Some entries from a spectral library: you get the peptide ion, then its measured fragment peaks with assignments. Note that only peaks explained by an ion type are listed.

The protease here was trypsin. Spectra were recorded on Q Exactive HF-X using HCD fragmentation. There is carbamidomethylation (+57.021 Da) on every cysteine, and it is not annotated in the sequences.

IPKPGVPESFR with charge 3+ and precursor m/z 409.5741
120.083, 14 (F immonium)
155.084, 15 (int. PG)
158.095, 3 (y1-17)
175.121, 13 (y1)
183.152, 6 (a2)
199.111, 10 (int. PE-28)
211.148, 5 (b2)
226.158, 72 (int. PK)
227.106, 8 (int. PE)
254.153, 24 (int. PGV)
296.697, 3 (b6^2)
309.161, 5 (y5-18^2)
318.165, 82 (y5^2)
321.234, 4 (b3-18)
322.191, 3 (y2)
339.244, 3 (b3)
382.250, 10 (int. KPGV)
392.203, 3 (y3-17)
444.740, 23 (y8^2)
479.305, 10 (int. PKPGV)
493.322, 4 (b5)
508.787, 9 (y9^2)
520.260, 5 (y4-18)
538.269, 42 (y4)
557.318, 7 (y10^2)
574.382, 5 (b6-18)
592.391, 25 (b6)
618.299, 3 (y5-17)
635.323, 81 (y5)
791.412, 7 (y7)
870.461, 3 (y8-18)
888.469, 100 (y8)
Estimated probability: 0.99

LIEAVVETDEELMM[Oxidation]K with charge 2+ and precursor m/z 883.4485
129.104, 8 (y1-18)
130.088, 6 (y1-17)
143.120, 3 (int. AV-28)
147.115, 14 (y1)
171.115, 4 (int. AV)
173.094, 4 (int. EA-28)
183.079, 3 (int. EA-18)
199.148, 3 (int. VV)
199.183, 100 (a2)
201.090, 22 (int. EA)
201.126, 4 (int. VE-28)
227.179, 83 (b2)
229.121, 4 (int. VE)
243.137, 11 (int. IE)
270.184, 3 (int. AVV)
282.148, 7 (int. EAV-18)
294.152, 19 (y2)
300.160, 32 (int. EAV)
314.175, 22 (int. IEA)
356.222, 43 (b3)
361.196, 5 (y3-64)
399.228, 7 (int. EAVV)
413.245, 48 (int. IEAV)
425.194, 28 (y3)
427.261, 80 (b4)
474.284, 5 (y4-64)
498.335, 18 (a5)
526.331, 41 (b5)
538.280, 17 (y4)
611.778, 4 (y10-18^2)
625.403, 9 (b6)
667.324, 9 (y5)
732.365, 4 (y6-64)
796.371, 12 (y6)
847.400, 5 (y7-64)
911.394, 16 (y7)
1012.447, 36 (y8)
1077.493, 22 (y9-64)
1123.479, 11 (y9-18)
1141.490, 58 (y9)
1176.561, 34 (y10-64)
1222.555, 5 (y10-18)
1240.560, 84 (y10)
1275.633, 10 (y11-64)
1339.632, 24 (y11)
1346.669, 9 (y12-64)
1410.661, 16 (y12)
1475.707, 7 (y13-64)
1521.699, 3 (y13-18)
1539.715, 14 (y13)
Estimated probability: 0.98

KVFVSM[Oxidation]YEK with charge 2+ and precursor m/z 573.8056
101.109, 5 (a1)
102.056, 2 (E immonium)
120.083, 3 (F immonium)
129.104, 100 (y1-18)
130.089, 6 (y1-17)
136.078, 5 (Y immonium)
147.115, 10 (y1)
200.179, 2 (a2)
210.163, 3 (b2-18)
211.148, 5 (b2-17)
228.174, 8 (b2)
258.149, 3 (y2-18)
276.161, 1 (y2)
347.251, 1 (a3)
357.232, 2 (b3-18)
358.218, 2 (b3-17)
375.243, 3 (b3)
398.141, 1 (int. SM[Oxidation]Y)
439.227, 3 (y3)
474.314, 1 (b4)
522.263, 2 (y4-64)
541.806, 12 (p-64^2)
564.799, 3 (p-18^2)
565.293, 6 (p-17^2)
586.264, 2 (y4)
609.298, 5 (y5-64)
673.296, 11 (y5)
708.370, 5 (y6-64)
772.366, 8 (y6)
855.436, 20 (y7-64)
901.420, 2 (y7-18)
919.435, 35 (y7)
936.497, 2 (b8-64)
954.506, 10 (y8-64)
1000.488, 2 (b8)
1018.505, 12 (y8)
Estimated probability: 0.99

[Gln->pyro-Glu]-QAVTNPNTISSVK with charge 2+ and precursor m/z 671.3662
101.073, 4 (Q immonium)
129.104, 23 (y1-18)
130.088, 6 (y1-17)
147.115, 16 (y1)
155.084, 2 (a2)
173.131, 4 (int. VT-28)
183.115, 9 (int. VT-18)
188.106, 3 (int. TN-28)
198.091, 5 (int. TN-18)
201.126, 9 (int. VT)
212.106, 3 (int. NP)
216.101, 25 (int. TN)
246.184, 3 (y2)
254.153, 23 (a3)
282.148, 22 (b3)
295.145, 4 (int. TNP-18)
297.159, 5 (int. VTN-18)
313.154, 5 (int. TNP)
315.171, 3 (int. VTN)
333.220, 5 (y3)
365.187, 30 (b4-18)
383.197, 18 (b4)
420.251, 21 (y4)
423.246, 20 (y8^2)
479.232, 6 (b5-18)
480.219, 4 (b5-17)
497.245, 4 (b5)
513.273, 3 (int. PNTIS)
533.339, 4 (y5)
634.385, 6 (y6)
748.433, 5 (y7)
827.468, 3 (y8-18)
828.464, 6 (y8-17)
845.484, 100 (y8)
942.493, 4 (y9-17)
959.527, 15 (y9)
1043.543, 3 (y10-17)
1060.578, 5 (y10)
Estimated probability: 0.99